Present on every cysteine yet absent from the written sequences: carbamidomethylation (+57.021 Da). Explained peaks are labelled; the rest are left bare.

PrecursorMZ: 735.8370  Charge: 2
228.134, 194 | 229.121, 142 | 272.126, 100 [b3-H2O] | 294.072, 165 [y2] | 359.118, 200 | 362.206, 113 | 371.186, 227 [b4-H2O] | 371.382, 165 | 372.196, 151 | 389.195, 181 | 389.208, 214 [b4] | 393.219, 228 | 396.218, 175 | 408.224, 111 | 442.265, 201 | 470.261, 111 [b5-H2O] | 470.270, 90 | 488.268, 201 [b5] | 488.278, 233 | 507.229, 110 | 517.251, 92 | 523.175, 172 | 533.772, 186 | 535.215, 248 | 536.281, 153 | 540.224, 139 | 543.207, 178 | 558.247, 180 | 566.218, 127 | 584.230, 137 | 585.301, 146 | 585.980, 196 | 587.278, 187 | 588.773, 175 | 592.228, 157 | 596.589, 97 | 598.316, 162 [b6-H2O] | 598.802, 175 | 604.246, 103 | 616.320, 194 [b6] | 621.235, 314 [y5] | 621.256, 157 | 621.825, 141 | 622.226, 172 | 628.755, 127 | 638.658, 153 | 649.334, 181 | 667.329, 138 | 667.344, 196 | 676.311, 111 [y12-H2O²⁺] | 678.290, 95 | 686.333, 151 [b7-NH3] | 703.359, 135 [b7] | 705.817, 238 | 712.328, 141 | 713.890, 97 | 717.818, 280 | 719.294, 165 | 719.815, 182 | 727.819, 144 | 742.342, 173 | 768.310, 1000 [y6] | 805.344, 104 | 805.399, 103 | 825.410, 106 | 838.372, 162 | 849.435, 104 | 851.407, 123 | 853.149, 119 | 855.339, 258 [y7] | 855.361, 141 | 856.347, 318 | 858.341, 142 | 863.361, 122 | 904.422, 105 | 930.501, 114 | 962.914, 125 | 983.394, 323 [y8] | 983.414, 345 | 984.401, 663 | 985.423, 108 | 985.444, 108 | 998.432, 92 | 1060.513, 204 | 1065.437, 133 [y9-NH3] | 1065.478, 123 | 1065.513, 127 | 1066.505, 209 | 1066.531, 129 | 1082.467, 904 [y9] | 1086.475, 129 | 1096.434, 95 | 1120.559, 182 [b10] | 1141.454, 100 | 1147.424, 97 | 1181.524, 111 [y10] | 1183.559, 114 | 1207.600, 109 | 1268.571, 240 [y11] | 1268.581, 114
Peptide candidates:
1. TTSVVQSFNRGDC [confident, 99%]
Modified residues: only the fixed ones
Molecular formula: C59H95N19O23S
Precursor mass error: +1.7 ppm
Precursor neutral mass: 1469.659 Da
Specificity: one end was not made by the enzyme
Order not fixed by the main ion series: N9-R10, D12-C13

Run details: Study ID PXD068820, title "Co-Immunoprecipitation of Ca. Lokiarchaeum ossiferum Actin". The sample is from Candidatus Lokiarchaeum ossiferum. Sample details: material: formaldehyde-crosslinked cell lysate; treatment: anti-Lokiactin antibody pull-down; extract: immunoprecipitation, on-bead digest. The digestion used trypsin. Data were collected on timsTOF HT.